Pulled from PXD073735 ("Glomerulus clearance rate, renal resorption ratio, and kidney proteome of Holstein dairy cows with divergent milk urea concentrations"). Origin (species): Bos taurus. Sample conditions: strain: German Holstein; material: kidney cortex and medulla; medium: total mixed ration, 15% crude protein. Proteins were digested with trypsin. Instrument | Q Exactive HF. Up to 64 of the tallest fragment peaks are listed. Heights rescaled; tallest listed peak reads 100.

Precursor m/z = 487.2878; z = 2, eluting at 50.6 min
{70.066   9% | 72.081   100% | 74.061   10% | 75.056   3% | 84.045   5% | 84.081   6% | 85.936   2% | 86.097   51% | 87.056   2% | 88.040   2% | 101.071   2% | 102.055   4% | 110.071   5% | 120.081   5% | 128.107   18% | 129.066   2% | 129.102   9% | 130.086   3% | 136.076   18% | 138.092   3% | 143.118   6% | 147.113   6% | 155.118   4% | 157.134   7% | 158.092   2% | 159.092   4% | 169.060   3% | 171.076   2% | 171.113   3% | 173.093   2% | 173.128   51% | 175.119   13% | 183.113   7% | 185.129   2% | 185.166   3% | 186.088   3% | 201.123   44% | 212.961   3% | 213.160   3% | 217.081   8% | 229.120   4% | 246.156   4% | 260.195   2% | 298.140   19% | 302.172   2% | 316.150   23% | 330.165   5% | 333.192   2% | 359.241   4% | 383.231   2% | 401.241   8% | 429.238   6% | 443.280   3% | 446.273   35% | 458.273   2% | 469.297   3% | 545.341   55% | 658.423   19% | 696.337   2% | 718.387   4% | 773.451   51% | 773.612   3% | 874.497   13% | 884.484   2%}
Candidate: VTDIVSIAR
Estimated probability: 0.99
Close rivals: -
Modified residues: none
Elemental formula: C42H76N12O14
Calculated mass: 972.5604 Da
Error: +0.7 ppm
Explained intensity: 77%
Bonds covered: 8 of 8
Protein match: Dihydropyrimidine dehydrogenase [NADP(+)] (DPYD, Q28007)
Protein positions: 714-722
Species: Bos taurus
Measured neutral mass: 972.561 Da
Cleavage: one end was not made by the enzyme
Peak identities: 175.12: y1 +R, 246.16: y2 +A, 359.24: y3 +I, 446.27: y4 +S, 545.34: y5 +V, 658.42: y6 +I, 773.45: y7 +D, 874.50: y8 +T, 201.12: b2 +VT, 316.15: b3 +D, 429.24: b4 +I, 158.09: y1-NH3, 183.11: b2-H2O, 298.14: b3-H2O, 173.13: a2, 401.24: a4, 157.13: internal-IA-CO, 185.13: internal-IA, 185.17: internal-IV-CO, 213.16: internal-IV, 217.08: internal-TD, 229.12: internal-DI, 330.17: internal-TDI, 72.08: Imm-V, 74.06: Imm-T, 86.10: Imm-L/I, 88.04: Imm-D